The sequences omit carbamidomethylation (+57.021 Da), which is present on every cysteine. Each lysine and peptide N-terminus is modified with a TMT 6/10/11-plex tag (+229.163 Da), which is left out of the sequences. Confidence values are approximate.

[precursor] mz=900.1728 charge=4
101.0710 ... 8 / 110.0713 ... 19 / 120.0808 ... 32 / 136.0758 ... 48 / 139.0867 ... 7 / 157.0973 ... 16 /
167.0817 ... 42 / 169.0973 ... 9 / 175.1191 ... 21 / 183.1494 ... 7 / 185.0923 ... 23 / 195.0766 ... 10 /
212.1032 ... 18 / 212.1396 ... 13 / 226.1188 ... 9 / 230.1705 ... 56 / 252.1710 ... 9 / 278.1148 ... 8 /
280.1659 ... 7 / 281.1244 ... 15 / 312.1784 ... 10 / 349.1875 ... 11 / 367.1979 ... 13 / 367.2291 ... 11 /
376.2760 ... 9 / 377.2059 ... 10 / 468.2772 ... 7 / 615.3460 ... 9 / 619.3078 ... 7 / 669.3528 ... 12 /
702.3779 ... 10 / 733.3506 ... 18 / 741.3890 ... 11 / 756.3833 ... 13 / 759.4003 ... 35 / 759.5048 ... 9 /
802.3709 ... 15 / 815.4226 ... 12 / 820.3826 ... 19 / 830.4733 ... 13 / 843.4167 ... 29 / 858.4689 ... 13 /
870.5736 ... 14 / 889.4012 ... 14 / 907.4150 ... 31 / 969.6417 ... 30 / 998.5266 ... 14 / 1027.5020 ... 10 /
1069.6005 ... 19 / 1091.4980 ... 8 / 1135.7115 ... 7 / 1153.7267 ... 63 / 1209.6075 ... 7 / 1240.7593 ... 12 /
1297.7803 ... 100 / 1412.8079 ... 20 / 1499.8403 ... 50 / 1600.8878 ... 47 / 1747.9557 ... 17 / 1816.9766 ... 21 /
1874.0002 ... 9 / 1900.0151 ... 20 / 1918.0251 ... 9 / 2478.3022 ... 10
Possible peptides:
1. M(ox)QNNSSPSIS(ph)PNTS(ph)FTSDGSPSPLGGIKR (probable, 85%)
2. M(ox)QNNSSPSIS(ph)PNT(ph)SFTSDGSPSPLGGIKR (outside chance, 10%)
The doubt is over which residue is modified.
PTMs: oxidation on M1, phosphorylation on S10 and phosphorylation on S14 | Elemental formula: C139[13C]8H241N39[15N]2O57P2S | Mass error: -0.1 ppm | Share of listed intensity explained: 65% | Bonds covered: 16 of 28 | From protein: 5'-3' exoribonuclease 2 (XRN2, Q9H0D6) | Organism: Homo sapiens | Observed mass: 3596.662 Da | Order not fixed by the main ion series: Q2-N3, P7-S8, I9-S14, P21-S22, P23-L24, G25-K28
Peaks accounted for (best match):
ion	m/z
imm Q	101.0710
imm F	120.0808
int. SP-CO	157.0973
int. SP-H2O	167.0817
y1	175.1191
int. SP	185.0923
int. PN	212.1032
intact tag	230.1705
b1	377.2059
b3	619.3078
b4-CH4SO	669.3528
b4	733.3506
b5-CH4SO	756.3833
y5	759.5048
b5-H2O	802.3709
b5	820.3826
b6-CH4SO	843.4167
b6-H2O	889.4012
b6	907.4150
y7	969.6417
b8-CH4SO	1027.5020
b8	1091.4980
y9-H2O	1135.7115
y9	1153.7267
y10	1240.7593
y11	1297.7803
y12	1412.8079
y13	1499.8403
y14	1600.8878
y15	1747.9557
y16-H3PO4	1816.9766
y17-H3PO4	1918.0251

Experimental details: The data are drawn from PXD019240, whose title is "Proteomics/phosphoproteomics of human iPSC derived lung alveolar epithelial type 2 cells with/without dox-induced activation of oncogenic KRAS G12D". Sample origin: Homo sapiens. The sample: strain: iPSC line with NKX2-1 GFP and SFTPC tdTomato reporters; material: iPSC-derived alveolar epithelial type 2 cells; genotype: doxycycline-inducible KRAS G12D in AAVS1; extract: phosphopeptide enrichment; tmt mix: doxycycline vs vehicle. Cleavage enzyme: trypsin. Recorded on Q Exactive HF-X. Fragment peaks have been charge-reduced to 1+ wherever their charge could be determined.